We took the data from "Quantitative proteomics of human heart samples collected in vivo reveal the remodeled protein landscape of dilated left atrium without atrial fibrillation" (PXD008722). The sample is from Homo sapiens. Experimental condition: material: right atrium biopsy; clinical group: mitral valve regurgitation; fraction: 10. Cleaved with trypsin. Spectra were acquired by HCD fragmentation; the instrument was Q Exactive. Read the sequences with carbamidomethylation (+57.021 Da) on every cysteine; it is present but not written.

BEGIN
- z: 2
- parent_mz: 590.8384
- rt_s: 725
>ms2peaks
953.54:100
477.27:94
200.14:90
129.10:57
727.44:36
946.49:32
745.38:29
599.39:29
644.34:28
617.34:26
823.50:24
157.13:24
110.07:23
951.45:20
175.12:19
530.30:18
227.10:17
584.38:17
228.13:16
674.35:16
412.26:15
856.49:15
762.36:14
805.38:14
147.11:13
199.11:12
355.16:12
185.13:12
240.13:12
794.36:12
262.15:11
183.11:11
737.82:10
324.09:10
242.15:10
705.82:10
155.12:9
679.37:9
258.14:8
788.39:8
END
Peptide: NIPQ(deam)GAPVKQK
Estimated confidence: near certain
Modifications: deamidation on Q4; Cleavages seen: 5 of 10; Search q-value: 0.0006; Source protein: NAD(P) transhydrogenase, mitochondrial (NNT, Q13423); Protein positions: 443-453; Residues whose order the peaks leave open: N1-I2, G5-A6, P7-Q10
Peak identities: 129.10 (y1-H2O+), 147.11 (y1+), 199.11 (internal PQ(deam)-CO), 200.14 (a2+), 227.10 (internal PQ(deam)), 228.13 (b2+), 258.14 (y2-NH3+), 355.16 (internal PQ(deam)GA), 477.27 (y9++), 599.39 (y5+), 727.44 (y7+), 856.49 (y8+), 953.54 (y9+)